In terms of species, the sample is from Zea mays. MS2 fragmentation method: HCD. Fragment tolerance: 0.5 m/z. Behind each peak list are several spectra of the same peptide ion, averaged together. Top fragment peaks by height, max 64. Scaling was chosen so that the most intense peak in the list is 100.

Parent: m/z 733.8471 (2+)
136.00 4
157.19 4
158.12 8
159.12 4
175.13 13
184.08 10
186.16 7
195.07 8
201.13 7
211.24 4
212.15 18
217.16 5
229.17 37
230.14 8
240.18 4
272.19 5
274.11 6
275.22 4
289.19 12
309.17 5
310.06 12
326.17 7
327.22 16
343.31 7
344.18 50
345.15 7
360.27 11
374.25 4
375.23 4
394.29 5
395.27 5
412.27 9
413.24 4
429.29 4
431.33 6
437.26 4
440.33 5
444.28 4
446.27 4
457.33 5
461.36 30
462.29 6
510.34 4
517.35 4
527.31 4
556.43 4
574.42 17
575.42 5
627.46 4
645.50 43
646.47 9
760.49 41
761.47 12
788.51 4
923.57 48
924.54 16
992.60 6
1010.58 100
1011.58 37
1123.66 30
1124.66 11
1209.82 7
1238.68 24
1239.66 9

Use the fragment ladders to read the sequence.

The precursor is at m/z 733.8471, its charge is 2+, and its neutral mass is 1465.680 Da.

y ions read from the C-terminal end; the starting point is water plus a proton (19.018):
y1 175.13: +156.11 = R
y? 289.19: +114.06 = a gap consistent with N, or G + G
y? 360.27: +71.08 = A
y? 461.36: +101.09 = T
y? 574.42: +113.06 = L/I
y? 645.50: +71.08 = A
y? 760.49: +114.99 = D
y? 923.57: +163.08 = Y
y? 1010.58: +87.01 = S
y? 1123.66: +113.08 = L/I
y? 1238.68: +115.02 = D
Taking the last y ion from MH+ leaves 228.01 = a gap that may be D + L/I, or E + V, or M + P, or N + N (this step gives no order)

Start at 1.007 (a proton) and follow the b series from the N-terminus:
b2 229.17: +228.16 = a gap that may be D + L/I, or E + V, or M + P, or N + N (this step gives no order)
b3 344.18: +115.01 = D
b4 457.33: +113.15 = L/I

The steps fix [228.16 Da]DLSYDALTA[114.06 Da]R, where a mass stands for residues that they leave open. L stands for leucine or isoleucine, which have the same mass.

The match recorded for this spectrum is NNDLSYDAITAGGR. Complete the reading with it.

228.16: NN, 228.086 by calculation
114.06: GG, 114.043 by calculation
Calculated mass 1465.680 Da; observed 1465.680 Da.

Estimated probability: 0.99
What each peak is: 157.19 is y1-H2O | 158.12 is y1-NH3 | 175.13 is y1 | 201.13 is a2 | 211.24 is b2-H2O | 212.15 is b2-NH3 | 229.17 is b2 | 272.19 is y3-NH3 | 289.19 is y3 | 326.17 is b3-H2O | 327.22 is b3-NH3 | 343.31 is y4-NH3 | 344.18 is b3 | 360.27 is y4 | 429.29 is a4 | 440.33 is b4-NH3 | 444.28 is y5-NH3 | 457.33 is b4 | 461.36 is y5 | 527.31 is b5-NH3 | 556.43 is y6-H2O | 574.42 is y6 | 575.42 is y6 isotope | 627.46 is y7-H2O | 645.50 is y7 | 646.47 is y7 isotope | 760.49 is y8 | 761.47 is y8 isotope | 923.57 is y9 | 924.54 is y9 isotope | 992.60 is y10-H2O | 1010.58 is y10 | 1011.58 is y10 isotope | 1123.66 is y11 | 1124.66 is y11 isotope | 1238.68 is y12 | 1239.66 is y12 isotope